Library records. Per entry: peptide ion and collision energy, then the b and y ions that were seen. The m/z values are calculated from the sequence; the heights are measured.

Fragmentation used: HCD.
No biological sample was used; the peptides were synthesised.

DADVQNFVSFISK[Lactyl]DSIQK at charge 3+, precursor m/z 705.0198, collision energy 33
147.11 22 y1
187.07 29 b2
275.17 19 y2
302.10 48 b3
388.26 3 y3
401.17 13 b4
439.23 4 y7²⁺
475.29 24 y4
529.23 6 b5
590.31 27 y5
643.27 15 b6
790.34 21 b7
790.43 26 y6
877.46 100 y7
889.41 5 b8
990.55 27 y8
1137.61 10 y9
1224.65 36 y10
1236.59 5 b11
1323.72 6 y11

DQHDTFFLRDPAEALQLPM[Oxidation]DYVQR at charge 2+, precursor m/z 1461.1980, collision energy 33
175.12 47 y1
381.15 9 b3
565.31 100 y4
1160.55 22 b9
1213.61 15 y20²⁺
1275.58 92 b10

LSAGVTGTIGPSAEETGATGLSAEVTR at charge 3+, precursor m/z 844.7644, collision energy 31
175.12 83 y1
201.12 16 b2
272.16 26 b3
329.18 7 b4
375.24 71 y3
388.22 1 y7²⁺
428.25 27 b5
504.28 23 y4
529.30 100 b6
586.32 10 b7
662.35 10 y6
746.37 6 y15²⁺
775.43 25 y7
789.88 3 y16²⁺
800.45 7 b9
838.41 2 y17²⁺
923.46 6 y19²⁺
1166.58 6 y25²⁺
1491.73 8 y15

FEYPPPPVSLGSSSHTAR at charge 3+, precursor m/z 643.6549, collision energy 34
175.12 24 y1
277.12 47 b2
286.15 2 y5²⁺
347.20 2 y3
401.69 2 y8²⁺
440.18 4 b3
458.24 2 y9²⁺
484.26 2 y4
501.75 4 y10²⁺
571.29 3 y5
599.81 17 y12²⁺
634.29 2 b5
648.34 100 y13²⁺
658.33 5 y6
696.87 57 y14²⁺
745.39 34 y15²⁺
802.38 18 y8
915.46 6 y9
1002.50 14 y10
1101.56 6 y11
1198.62 21 y12
1295.67 21 y13
1392.72 8 y14

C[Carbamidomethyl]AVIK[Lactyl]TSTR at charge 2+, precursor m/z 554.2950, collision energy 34
175.12 17 y1
276.17 3 y2
332.68 2 y5²⁺
363.20 9 y3
389.23 5 y6²⁺
438.76 2 y7²⁺
464.25 33 y4
664.36 77 y5
777.45 100 y6
876.51 83 y7
947.55 15 y8

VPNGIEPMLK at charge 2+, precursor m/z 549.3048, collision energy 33
147.11 44 y1
197.13 14 b2
260.20 16 y2
311.17 6 b3
368.19 5 b4
391.24 3 y3
481.28 6 b5
488.29 60 y4
499.77 100 y9²⁺
610.32 8 b6
617.33 25 y5
707.37 3 b7
730.42 5 y6
787.44 53 y7
838.41 4 b8
901.48 75 y8
998.53 16 y9

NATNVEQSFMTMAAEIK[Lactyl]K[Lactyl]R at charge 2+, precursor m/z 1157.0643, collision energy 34
175.12 100 y1
186.09 59 b2
287.14 23 b3
375.24 27 y2
401.18 34 b4
500.25 82 b5
575.35 59 y3
688.44 45 y4
817.48 25 y5
888.51 54 y6
959.55 73 y7
1090.59 47 y8
1191.64 76 y9
1322.68 45 y10
1469.75 36 y11
1556.78 49 y12
1684.84 26 y13

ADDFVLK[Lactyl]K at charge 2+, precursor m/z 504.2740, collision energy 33
147.11 100 y1
187.07 43 b2
302.10 58 b3
347.23 84 y2
449.17 7 b4
460.31 79 y3
548.24 7 b5
559.38 56 y4
706.45 31 y5
821.48 41 y6
936.50 9 y7

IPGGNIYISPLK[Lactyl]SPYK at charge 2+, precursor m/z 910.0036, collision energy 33
147.11 21 y1
211.14 11 b2
268.17 6 b3
310.18 9 y2
325.19 7 b4
407.23 55 y3
439.23 64 b5
494.26 69 y4
552.31 17 b6
694.38 20 y5
715.38 29 b7
828.46 8 b8
853.46 46 y15²⁺
904.51 68 y7
915.49 8 b9
991.55 100 y8
1104.63 70 y9
1267.69 99 y10
1380.78 16 y11
1494.82 5 y12
1551.84 7 y13
1608.86 26 y14

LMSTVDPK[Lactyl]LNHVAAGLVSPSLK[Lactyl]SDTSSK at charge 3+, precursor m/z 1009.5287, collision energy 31
147.11 5 y1
161.09 3 y3²⁺
234.14 5 y2
245.13 55 b2
269.13 1 y5²⁺
321.18 8 y3
332.16 19 b3
412.70 1 y7²⁺
422.22 16 y4
433.21 9 b4
469.25 6 y8²⁺
512.76 1 y9²⁺
529.28 1 b9²⁺
532.28 10 b5
537.25 6 y5
561.29 42 y10²⁺
604.80 16 y11²⁺
624.28 25 y6
647.31 19 b6
654.83 3 b11²⁺
704.37 3 b12²⁺
739.39 3 y14²⁺
739.89 1 b13²⁺
774.91 1 y15²⁺
775.41 3 b14²⁺
803.92 8 b15²⁺
810.43 2 y16²⁺
824.40 20 y7
860.46 11 b16²⁺
909.99 4 b17²⁺
928.49 2 y18²⁺
937.48 7 y8
944.48 4 b8
953.51 3 b18²⁺
985.51 1 y19²⁺
1002.04 4 b19²⁺
1024.52 11 y9
1042.06 3 y20²⁺
1121.57 73 y10
1142.11 3 y21²⁺
1190.64 100 y22²⁺
1202.15 1 b22²⁺
1208.60 78 y11
1245.67 1 b23²⁺
1248.15 47 y23²⁺
1297.69 14 y24²⁺
1307.67 26 y12
1308.66 16 b11
1348.21 8 y25²⁺
1391.73 45 y26²⁺
1407.73 1 b12
1420.75 3 y13
1440.74 2 b27²⁺
1457.25 1 y27²⁺
1477.77 10 y14
1478.77 9 b13
1548.81 9 y15
1549.80 6 b14
1606.83 3 b15
1619.85 13 y16
1718.92 2 y17
1719.91 3 b16
1818.98 4 b17
1855.98 1 y18
1970.02 1 y19